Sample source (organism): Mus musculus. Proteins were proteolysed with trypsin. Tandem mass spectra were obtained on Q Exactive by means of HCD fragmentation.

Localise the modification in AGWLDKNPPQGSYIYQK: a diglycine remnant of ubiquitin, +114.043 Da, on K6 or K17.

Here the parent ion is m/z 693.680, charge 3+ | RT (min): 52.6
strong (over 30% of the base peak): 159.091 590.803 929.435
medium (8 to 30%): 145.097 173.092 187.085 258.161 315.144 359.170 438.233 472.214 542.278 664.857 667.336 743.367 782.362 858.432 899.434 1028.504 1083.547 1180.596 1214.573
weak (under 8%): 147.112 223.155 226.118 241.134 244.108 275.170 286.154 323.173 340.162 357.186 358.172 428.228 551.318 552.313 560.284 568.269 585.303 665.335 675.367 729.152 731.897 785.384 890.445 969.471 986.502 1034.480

AGWLDK[GG]NPPQGSYIYQK, modified at K6. The site that agrees with y_10^2 at 590.803, y_9 at 1083.547 and y_10 at 1180.596 is K6 and not K17.

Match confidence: very high, 99%
What each peak is:
147.112  y_1
275.170  y_2
438.233  y_3
551.318  y_4
858.432  y_7
986.502  y_8
1083.547  y_9
542.278  y_9^2
1180.596  y_10
590.803  y_10^2
315.144  b_3
428.228  b_4
785.384  b_6
899.434  b_7
969.471  y_8-NH3
226.118  int PQ
244.108  int GW
323.173  int PPQ
357.186  int K[GG]N
358.172  int DK[GG]
472.214  int DK[GG]N
159.091  immonium W